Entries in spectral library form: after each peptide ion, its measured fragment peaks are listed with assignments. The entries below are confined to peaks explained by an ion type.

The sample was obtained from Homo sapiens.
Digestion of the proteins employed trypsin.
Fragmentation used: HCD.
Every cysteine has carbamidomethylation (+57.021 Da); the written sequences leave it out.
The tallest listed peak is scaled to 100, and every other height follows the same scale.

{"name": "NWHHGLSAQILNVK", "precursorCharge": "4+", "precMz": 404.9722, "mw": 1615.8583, "msms": [[101.072, 33, "Q immonium"], [110.072, 11, "H immonium"], [129.103, 31, "y1-18"], [130.087, 25, "y1-17"], [143.118, 27, "int(GL-28)"], [147.113, 54, "y1"], [159.077, 13, "int(SA)"], [171.113, 10, "int(GL)"], [228.134, 51, "int(LN)"], [246.182, 38, "y2"], [273.135, 19, "a2"], [341.219, 12, "int(ILN)"], [343.199, 22, "y3-17"], [360.224, 65, "y3"], [373.181, 18, "b6^2"], [407.691, 51, "b7-18^2"], [416.697, 45, "b7^2"], [443.209, 38, "b8-18^2"], [452.214, 32, "b8^2"], [473.309, 100, "y4"], [516.243, 40, "b9^2"], [586.391, 36, "y5"], [632.271, 11, "b5"], [745.355, 14, "b6"], [814.371, 11, "b7-18"], [903.419, 14, "b8"]]}
Confidence: 99%

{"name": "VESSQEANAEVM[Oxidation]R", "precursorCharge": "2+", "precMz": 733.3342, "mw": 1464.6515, "msms": [[175.119, 61, "y1"], [201.123, 46, "a2"], [229.118, 100, "b2"], [316.147, 35, "b3"], [621.306, 45, "y5"], [806.372, 66, "y7"], [935.423, 98, "y8"], [1173.543, 48, "y11-64"]]}
Confidence: 99%

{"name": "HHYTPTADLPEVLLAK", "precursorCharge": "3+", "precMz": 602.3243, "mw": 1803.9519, "msms": [[110.072, 15, "H immonium"], [129.103, 17, "y1-18"], [130.087, 9, "y1-17"], [136.076, 9, "Y immonium"], [147.113, 17, "y1"], [199.108, 10, "int(TP)"], [201.124, 14, "y2-17"], [218.150, 9, "y2"], [227.103, 15, "int(PE)"], [275.125, 29, "b2"], [326.172, 23, "int(DLP)"], [331.234, 10, "y3"], [360.167, 15, "b6-18^2"], [369.172, 10, "b6^2"], [385.173, 22, "int(PTAD)"], [385.245, 55, "y7^2"], [395.686, 10, "b7-18^2"], [420.177, 10, "b3-18"], [438.188, 9, "b3"], [439.256, 18, "int(LPEV)"], [444.317, 8, "y4"], [453.199, 16, "b8-18^2"], [462.204, 28, "b8^2"], [521.223, 15, "b4-18"], [539.235, 32, "b4"], [543.388, 13, "y5"], [552.342, 8, "int(PEVLL)"], [623.380, 8, "int(PEVLLA)"], [672.431, 14, "y6"], [719.321, 9, "b6-18"], [769.483, 100, "y7"], [905.396, 8, "b8-18"], [923.401, 53, "b8"], [997.594, 8, "y9"], [1036.487, 11, "b9"]]}
Confidence: 99%

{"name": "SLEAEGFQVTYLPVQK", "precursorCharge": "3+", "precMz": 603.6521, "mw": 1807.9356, "msms": [[101.072, 14, "Q immonium"], [102.056, 11, "E immonium"], [120.081, 58, "F immonium"], [129.103, 18, "y1-18"], [130.087, 15, "y1-17"], [136.076, 29, "Y immonium"], [147.113, 28, "y1"], [173.129, 84, "a2"], [197.129, 14, "int(PV)"], [201.124, 46, "b2"], [215.140, 16, "int(LE-28)"], [237.124, 12, "int(TY-28)"], [243.134, 11, "int(LE)"], [258.144, 10, "y2-17"], [265.119, 11, "int(TY)"], [275.172, 13, "y2"], [325.188, 16, "int(PVQ)"], [330.167, 11, "b3"], [471.293, 100, "y4"], [584.378, 28, "y5"], [830.472, 46, "y7-18"], [848.492, 43, "y7"], [862.394, 11, "b8"], [947.551, 18, "y8"]]}
Confidence: 99%

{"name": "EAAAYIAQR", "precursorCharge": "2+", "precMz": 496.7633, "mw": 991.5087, "msms": [[102.055, 12, "a1"], [136.076, 48, "Y immonium"], [158.093, 14, "y1-17"], [173.092, 37, "a2"], [175.119, 47, "y1"], [183.076, 18, "b2-18"], [201.087, 31, "b2"], [254.114, 33, "b3-18"], [272.124, 18, "b3"], [325.151, 36, "b4-18"], [357.189, 11, "y3-17"], [374.215, 78, "y3"], [487.300, 87, "y4"], [650.364, 100, "y5"], [721.399, 53, "y6"], [792.439, 59, "y7"]]}
Confidence: 99%